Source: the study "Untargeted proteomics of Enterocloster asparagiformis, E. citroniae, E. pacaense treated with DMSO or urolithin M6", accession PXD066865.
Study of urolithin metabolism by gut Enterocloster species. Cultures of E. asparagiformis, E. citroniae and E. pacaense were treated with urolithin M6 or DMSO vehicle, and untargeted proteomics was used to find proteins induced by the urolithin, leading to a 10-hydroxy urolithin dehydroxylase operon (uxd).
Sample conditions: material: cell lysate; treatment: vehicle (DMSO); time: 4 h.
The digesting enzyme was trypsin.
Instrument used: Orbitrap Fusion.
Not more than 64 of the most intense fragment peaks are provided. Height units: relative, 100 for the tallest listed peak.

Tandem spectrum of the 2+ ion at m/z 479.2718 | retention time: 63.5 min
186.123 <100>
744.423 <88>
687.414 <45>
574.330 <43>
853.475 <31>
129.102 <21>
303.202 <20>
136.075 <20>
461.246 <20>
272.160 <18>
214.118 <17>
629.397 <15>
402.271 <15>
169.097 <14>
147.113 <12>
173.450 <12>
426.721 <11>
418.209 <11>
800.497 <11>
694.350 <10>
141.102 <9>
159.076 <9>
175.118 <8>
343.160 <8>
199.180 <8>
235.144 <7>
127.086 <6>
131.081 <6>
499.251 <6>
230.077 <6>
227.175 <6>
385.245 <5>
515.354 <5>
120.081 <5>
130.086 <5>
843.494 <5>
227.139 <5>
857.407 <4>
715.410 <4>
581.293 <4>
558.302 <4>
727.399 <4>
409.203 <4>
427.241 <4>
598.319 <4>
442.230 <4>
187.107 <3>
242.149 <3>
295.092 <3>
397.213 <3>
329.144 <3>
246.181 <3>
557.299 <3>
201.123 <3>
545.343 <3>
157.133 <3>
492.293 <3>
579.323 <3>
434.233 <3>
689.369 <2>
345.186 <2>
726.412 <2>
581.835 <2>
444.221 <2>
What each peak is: 147.11: y1, 246.18: y2, 303.20: y3, 402.27: y4, 515.35: y5, 629.40: y6, 744.42: y7, 843.49: y8, 214.12: b2, 329.14: b3, 129.10: y1-H2O, 130.09: y1-NH3, 385.25: y4-NH3, 726.41: y7-H2O, 727.40: y7-NH3, 694.35: b7-H2O, 186.12: a2, 230.08: int(DN), 343.16: int(DNI), 442.23: int(VDNI)
Interpretation: NVDNIVGVK (confidence 99%)
PTMs: none
Monoisotopic mass: 956.5291 Da
Backbone bonds with an ion: 8 of 8
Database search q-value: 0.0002
Measured neutral mass: 956.529 Da
Order not fixed by the main ion series: none
Likely co-fragmented peptide: SAILINTAR (2+), giving 159.08: b2, 175.12: y1, 272.16: b3, 461.25: y4, 574.33: y5, 687.41: y6, 800.50: y7